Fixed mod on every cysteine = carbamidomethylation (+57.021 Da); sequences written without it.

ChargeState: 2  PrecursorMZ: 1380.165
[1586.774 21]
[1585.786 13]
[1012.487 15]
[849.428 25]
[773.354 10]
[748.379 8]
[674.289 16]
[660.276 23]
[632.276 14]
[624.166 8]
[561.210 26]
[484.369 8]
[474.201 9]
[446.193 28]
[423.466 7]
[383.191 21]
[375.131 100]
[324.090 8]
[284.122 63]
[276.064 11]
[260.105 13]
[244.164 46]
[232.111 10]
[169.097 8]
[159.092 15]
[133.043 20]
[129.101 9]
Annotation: 244.164: y2 | 748.379: y8 | 849.428: y9 | 1012.487: y10 | 1585.786: y15 | 375.131: b3 | 474.201: b4 | 660.276: b5 | 773.354: b6 | 129.101: y1-H2O | 169.097: AP internal | 232.111: CV-CO internal | 260.105: CV internal | 276.064: DC internal | 561.210: DCVW internal | 133.043: imm. C(cam) | 159.092: imm. W
Ranking:
1. VDCVWLESNAPSYLLYTSGTTGTPK (90%)
PTMs: only the fixed ones
Chemical formula: C123H187N29O41S
Intensity explained: 65%
Measured neutral mass: 2758.315 Da

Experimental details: Digestion: trypsin. Instrument used: Q Exactive. Processing: isotope clusters collapsed and converted to charge 1; other peaks left as measured.